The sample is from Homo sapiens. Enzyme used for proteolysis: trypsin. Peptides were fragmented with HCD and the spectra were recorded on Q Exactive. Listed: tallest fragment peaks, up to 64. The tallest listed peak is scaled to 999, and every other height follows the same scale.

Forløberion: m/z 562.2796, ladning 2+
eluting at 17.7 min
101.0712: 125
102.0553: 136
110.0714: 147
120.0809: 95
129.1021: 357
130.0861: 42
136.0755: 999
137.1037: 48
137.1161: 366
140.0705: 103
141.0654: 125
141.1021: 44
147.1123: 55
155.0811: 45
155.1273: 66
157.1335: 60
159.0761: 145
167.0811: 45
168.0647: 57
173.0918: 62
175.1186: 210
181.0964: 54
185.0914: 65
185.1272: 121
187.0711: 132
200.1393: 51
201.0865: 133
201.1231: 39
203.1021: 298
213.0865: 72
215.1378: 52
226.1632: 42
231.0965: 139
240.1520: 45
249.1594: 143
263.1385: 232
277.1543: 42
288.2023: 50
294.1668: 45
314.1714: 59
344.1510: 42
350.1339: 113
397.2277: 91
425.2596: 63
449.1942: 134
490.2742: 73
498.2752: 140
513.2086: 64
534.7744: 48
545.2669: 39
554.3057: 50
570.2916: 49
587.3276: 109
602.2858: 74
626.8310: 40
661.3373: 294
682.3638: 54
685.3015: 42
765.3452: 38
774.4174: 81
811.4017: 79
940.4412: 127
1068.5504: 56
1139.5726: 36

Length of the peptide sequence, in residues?
It contains 10 residues.

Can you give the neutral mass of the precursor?
It is 1122.545 Da, since (m/z − 1.00728) × 2 gives that value.

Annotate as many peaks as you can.
- 136.0755: Imm-Y
- 137.1161: y(1)-H2O
- 661.3373: y(6)
- 159.0761: a(2)
- 498.2752: y(5)
- 102.0553: Imm-E
- 187.0711: b(2)
- 350.1339: b(3)
- 397.2277: y(4)
- 774.4174: y(7)
- 155.1273: y(1)
- 226.1632: y(2)

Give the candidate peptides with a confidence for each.
GEYIYTGNAK(+8) (99%)

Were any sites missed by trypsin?
Count: 0.

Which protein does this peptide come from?
Retinoblastoma-binding protein 5 (RBBP5, Q15291), residues 163 to 172.

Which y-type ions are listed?
y1, y2, y4, y5, y6 and y7.